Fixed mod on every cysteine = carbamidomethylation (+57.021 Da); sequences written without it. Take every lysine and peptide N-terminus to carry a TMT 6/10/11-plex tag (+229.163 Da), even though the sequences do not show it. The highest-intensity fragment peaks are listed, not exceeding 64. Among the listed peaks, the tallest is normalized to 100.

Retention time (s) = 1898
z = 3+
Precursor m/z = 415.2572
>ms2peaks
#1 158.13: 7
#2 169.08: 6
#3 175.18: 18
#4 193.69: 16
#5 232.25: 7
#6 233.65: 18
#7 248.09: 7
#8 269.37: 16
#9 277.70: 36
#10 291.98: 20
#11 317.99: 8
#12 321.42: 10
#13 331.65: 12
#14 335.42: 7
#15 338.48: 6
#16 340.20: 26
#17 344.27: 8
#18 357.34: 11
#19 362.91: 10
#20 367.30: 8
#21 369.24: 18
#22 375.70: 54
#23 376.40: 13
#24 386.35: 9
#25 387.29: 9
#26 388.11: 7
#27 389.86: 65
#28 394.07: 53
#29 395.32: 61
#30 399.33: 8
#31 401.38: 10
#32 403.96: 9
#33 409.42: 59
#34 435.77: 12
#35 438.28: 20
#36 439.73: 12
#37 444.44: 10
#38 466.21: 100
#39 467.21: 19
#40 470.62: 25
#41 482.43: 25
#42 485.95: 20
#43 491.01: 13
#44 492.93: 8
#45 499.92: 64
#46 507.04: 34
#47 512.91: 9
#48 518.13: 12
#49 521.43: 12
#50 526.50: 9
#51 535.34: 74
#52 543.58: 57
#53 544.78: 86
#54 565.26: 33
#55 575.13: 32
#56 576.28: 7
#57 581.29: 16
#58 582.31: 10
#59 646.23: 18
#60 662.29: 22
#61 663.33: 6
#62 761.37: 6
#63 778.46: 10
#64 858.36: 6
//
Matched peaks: 175.18 (y1), 232.25 (y2), 369.24 (y3), 466.21 (y4), 233.65 (y4++), 565.26 (y5), 662.29 (y6), 761.37 (y7), 386.35 (b1), 193.69 (b1++), 291.98 (b3++), 340.20 (b4++), 778.46 (b5), 389.86 (b5++), 438.28 (b6++), 507.04 (b7++), 338.48 (b7+++), 535.34 (b8++), 357.34 (b8+++), 158.13 (y1-NH3), 526.50 (b8-H2O++), 409.42 (precursor-H2O+++), 467.21 (y4 13C), 663.33 (y6 13C)
Proposed sequence: RPVPVPHGR
Estimated confidence: 0.99
Precursor mass error: -1.2 ppm | Intensity explained: 43% | Bond coverage: 8 of 8 | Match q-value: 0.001 | Species: Paratrimastix pyriformis | Neutral mass: 1242.750 Da

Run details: The sample material stems from Paratrimastix pyriformis. Experimental condition: material: cells; tmt channels: differential centrifugation subcellular fractions (LOPIT). Proteins were cut into peptides with trypsin. Fragment spectra were generated by CID and measured on Orbitrap Fusion. MS2 resolution: low (0.5 m/z tolerance).